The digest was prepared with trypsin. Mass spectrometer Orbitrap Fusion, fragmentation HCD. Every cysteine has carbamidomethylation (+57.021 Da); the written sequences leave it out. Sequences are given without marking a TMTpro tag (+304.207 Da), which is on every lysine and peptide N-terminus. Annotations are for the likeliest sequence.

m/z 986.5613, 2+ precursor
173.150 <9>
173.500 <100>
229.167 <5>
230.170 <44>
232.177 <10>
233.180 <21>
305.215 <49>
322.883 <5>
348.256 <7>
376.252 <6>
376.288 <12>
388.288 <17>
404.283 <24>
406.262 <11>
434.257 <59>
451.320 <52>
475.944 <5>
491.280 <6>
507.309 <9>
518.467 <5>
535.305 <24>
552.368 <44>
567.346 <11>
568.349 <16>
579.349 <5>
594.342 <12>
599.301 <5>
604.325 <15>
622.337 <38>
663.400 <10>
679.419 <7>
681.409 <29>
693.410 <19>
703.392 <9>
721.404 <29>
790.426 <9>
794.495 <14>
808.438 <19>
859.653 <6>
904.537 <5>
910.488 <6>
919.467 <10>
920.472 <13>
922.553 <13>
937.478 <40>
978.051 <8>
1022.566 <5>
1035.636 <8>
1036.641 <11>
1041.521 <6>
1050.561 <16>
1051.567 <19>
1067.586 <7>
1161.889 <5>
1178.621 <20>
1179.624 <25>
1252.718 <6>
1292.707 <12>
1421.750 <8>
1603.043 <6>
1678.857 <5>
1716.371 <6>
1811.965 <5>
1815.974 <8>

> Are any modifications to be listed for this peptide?
No modifications to list.

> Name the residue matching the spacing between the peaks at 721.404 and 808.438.
The interval measures 87.034 and matches serine (S), residue mass 87.032.

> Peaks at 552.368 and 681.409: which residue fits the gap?
The distance between the peaks is 129.041, which fits the residue mass of glutamate (E), 129.043.

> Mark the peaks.
ion	m/z
whole tag	305.22
a1+	406.26
b1+	434.26
y1+	451.32
a2+	507.31
b2+	535.31
y2+	552.37
a3+	594.34
b3-H2O+	604.33
b3+	622.34
y3-H2O+	663.40
y3+	681.41
a4+	693.41
b4-H2O+	703.39
b4+	721.40
b5-H2O+	790.43
y4+	794.50
b5+	808.44
y5-H2O+	904.54
b6-H2O+	919.47
y5+	922.55
b6+	937.48
p-NH3++	978.05
a7+	1022.57
y6+	1035.64
b7+	1050.56
b7+ 13C	1051.57
b8+	1178.62
b8+ 13C	1179.62

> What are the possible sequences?
- ETSVSEIQIETK | 99%

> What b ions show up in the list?
b1, b2, b3, b4, b5, b6, b7 and b8.

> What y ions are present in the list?
y1, y2, y3, y4, y5 and y6.

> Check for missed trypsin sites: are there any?
No missed sites.

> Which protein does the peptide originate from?
A-kinase anchor protein 5 (Akap5, P24587), residues 2 to 13.